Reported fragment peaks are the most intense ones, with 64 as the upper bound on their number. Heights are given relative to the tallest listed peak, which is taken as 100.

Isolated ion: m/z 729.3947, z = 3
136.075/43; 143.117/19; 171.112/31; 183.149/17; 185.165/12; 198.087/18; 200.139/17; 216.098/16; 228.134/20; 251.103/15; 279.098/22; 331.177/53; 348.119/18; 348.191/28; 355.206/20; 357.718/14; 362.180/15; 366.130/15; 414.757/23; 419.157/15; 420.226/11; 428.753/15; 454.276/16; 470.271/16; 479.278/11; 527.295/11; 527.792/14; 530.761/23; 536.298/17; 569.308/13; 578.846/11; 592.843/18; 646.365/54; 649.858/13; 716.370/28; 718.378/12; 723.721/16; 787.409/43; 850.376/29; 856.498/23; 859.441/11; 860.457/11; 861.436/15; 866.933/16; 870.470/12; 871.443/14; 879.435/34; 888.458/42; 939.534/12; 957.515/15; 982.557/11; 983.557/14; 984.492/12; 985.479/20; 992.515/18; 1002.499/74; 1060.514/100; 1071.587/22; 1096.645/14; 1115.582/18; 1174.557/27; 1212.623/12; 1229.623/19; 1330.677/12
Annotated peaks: y3 +AEK(+8) at 355.206, y4 +V at 454.276, y5 +D at 569.308, y6 +F at 716.370, y7 +A at 787.409, y8 +T at 888.458, y9 +N at 1002.499, y10 +L at 1115.582, y11 +N at 1229.623, y12 +T at 1330.677, b5 at 646.365, b7 +PL at 856.498, b7²⁺ at 428.753, b8²⁺ +T at 479.278, b9 +N at 1071.587, b9²⁺ at 536.298, b10²⁺ +L at 592.843, b11²⁺ +N at 649.858, y8-NH3 at 871.443, y9-H2O at 984.492, y9-NH3 at 985.479, b8-H2O at 939.534, b8-H2O²⁺ at 470.271, b9-H2O²⁺ at 527.295, b9-NH3²⁺ at 527.792, prec-NH3³⁺ at 723.721, internal VA-CO at 143.117, internal VA at 171.112, internal TN-H2O at 198.087, internal NL-CO at 200.139, internal TN at 216.098, internal NL at 228.134
Top candidate: LR(+10)K(+8)DDPLTNLNTAFDVAEK(+8) (0.99)
Elemental formula: C76[13C]18H154N18[15N]8O32
Theoretical neutral mass: 2185.1589 Da
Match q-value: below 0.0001
Protein match: Alpha-actinin-1 (ACTN1, P12814)
Position in protein: 196-214
Protein's organism: Homo sapiens
Precursor neutral mass: 2185.162 Da

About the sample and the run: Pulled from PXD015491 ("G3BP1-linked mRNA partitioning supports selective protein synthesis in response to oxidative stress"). Sample: Homo sapiens. Recorded for this sample: strain: PC-3; material: cells; extract: streptavidin pull-down of APEX-biotinylated proteins; silac mix: light empty-vector APEX control and heavy APEX-G3BP1. Protease: trypsin. Data were collected with HCD fragmentation on Orbitrap Fusion Lumos.